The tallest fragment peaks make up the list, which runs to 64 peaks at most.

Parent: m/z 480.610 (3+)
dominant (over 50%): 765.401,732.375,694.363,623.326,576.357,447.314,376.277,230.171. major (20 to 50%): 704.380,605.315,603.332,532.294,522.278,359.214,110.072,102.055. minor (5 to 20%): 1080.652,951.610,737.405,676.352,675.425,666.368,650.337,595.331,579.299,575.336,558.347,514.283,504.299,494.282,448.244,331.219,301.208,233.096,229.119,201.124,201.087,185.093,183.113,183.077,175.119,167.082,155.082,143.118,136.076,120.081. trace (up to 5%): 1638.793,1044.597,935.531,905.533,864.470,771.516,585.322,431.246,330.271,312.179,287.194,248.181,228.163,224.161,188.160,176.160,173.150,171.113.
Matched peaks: 376.277 [y(1)] | 447.314 [y(2)] | 224.161 [y(2)^2] | 576.357 [y(3)] | 675.425 [y(4)] | 359.214 [b(1)] | 522.278 [b(2)] | 623.326 [b(3)] | 694.363 [b(4)] | 765.401 [b(5)] | 864.470 [b(6)] | 558.347 [y(3)-H2O] | 605.315 [b(3)-H2O] | 676.352 [b(4)-H2O] | 331.219 [a(1)] | 494.282 [a(2)] | 595.331 [a(3)] | 666.368 [a(4)] | 737.405 [a(5)] | 143.118 [AV-CO internal] | 171.113 [AV internal] | 183.077 [EA-H2O internal] | 201.087 [EA internal] | 201.124 [VE-CO internal] | 229.119 [VE internal] | 102.055 [imm(E)] | 136.076 [imm(Y)] | 230.171 [intact tag]
Proposed sequence: [+229.1629]-EYTAAVEAK[+229.1629], probability 0.99
Mods: a TMT 6/10/11-plex tag on the N-terminus and a TMT 6/10/11-plex tag on K9
Intensity explained: 70%
Cleavages seen: 8 of 8
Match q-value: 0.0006
Source protein: Prohibitin-2 (PHB2, Q99623)
Order not fixed by the main ion series: none

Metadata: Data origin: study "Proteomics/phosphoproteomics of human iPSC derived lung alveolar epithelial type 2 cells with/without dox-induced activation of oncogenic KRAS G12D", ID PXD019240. Source organism: Homo sapiens. Conditions of this sample: strain: iPSC line with NKX2-1 GFP and SFTPC tdTomato reporters; material: iPSC-derived alveolar epithelial type 2 cells; genotype: doxycycline-inducible KRAS G12D in AAVS1; extract: whole proteome; tmt mix: doxycycline vs vehicle. Enzyme used for proteolysis: trypsin. The instrument in this experiment was Q Exactive HF-X. Charge deconvolution was applied to those fragments whose charge was readable.